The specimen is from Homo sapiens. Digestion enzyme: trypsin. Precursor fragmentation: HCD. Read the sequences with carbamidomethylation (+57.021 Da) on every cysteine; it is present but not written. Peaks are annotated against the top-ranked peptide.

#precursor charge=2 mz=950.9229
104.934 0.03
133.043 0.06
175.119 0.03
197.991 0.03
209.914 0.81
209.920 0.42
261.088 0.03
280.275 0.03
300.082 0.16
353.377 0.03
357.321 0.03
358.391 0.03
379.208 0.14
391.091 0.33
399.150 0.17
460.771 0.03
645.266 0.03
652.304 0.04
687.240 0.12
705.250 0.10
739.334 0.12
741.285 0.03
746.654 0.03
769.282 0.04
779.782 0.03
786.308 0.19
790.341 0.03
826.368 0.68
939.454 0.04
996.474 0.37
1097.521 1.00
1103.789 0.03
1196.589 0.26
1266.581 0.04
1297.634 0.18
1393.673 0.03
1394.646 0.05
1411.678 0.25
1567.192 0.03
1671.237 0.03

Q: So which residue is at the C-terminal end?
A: R, that is, arginine.

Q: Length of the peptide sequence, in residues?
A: The peptide has 18 residues.

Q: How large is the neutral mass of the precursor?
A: 1899.831 Da; that is (m/z − 1.00728) times 2.

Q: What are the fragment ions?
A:
175.119 → y1
379.208 → y3
652.304 → y6
739.334 → y7
826.368 → y8
939.454 → y9
996.474 → y10
1097.521 → y11
1196.589 → y12
1297.634 → y13
1411.678 → y14
391.091 → b3
705.250 → b6
1393.673 → y14-18
1394.646 → y14-17
687.240 → b6-18
786.308 → b7-18
133.043 → C(cam) immonium

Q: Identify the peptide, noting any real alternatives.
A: {"DDCVNTVTGISSGTDGFR": "99%"}